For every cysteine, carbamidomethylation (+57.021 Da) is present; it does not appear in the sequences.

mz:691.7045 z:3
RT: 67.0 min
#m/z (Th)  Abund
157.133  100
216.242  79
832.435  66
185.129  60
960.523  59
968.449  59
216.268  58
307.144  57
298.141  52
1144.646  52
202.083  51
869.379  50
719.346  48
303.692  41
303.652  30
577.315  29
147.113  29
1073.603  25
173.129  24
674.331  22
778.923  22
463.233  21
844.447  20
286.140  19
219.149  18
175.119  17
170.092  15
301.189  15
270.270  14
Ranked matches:
1) ALSNMGAGNIALKIGAQGVCK (99%)
Modifications: only the fixed ones
Mass error: +2.2 ppm
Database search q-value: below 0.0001
From protein: 3-oxoacyl-[acyl-carrier-protein] synthase 2 (fabF, A0AAX1K2D4)
Protein's organism: Streptococcus mutans
Stretches of unproven order: A1-L2, S3-N4, G6-I10, G15-Q17, G18-V19
Interpreted peaks: 147.113 -> y1; 157.133 -> a2; 185.129 -> b2; 202.083 -> SN internal; 307.144 -> y2; 463.233 -> y4; 719.346 -> y7; 778.923 -> y16++; 832.435 -> y8; 844.447 -> y17++; 960.523 -> y9; 1073.603 -> y10; 1144.646 -> y11

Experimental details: Sample origin: Streptococcus mutans serotype C. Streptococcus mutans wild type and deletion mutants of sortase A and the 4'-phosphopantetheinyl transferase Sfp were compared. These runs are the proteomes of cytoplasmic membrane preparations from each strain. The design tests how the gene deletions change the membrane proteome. Experimental condition: material: cytoplasmic membrane; medium: Terleckyj defined medium; genotype: wild type. Proteolysis was carried out with trypsin. The spectra were recorded on Q Exactive HF.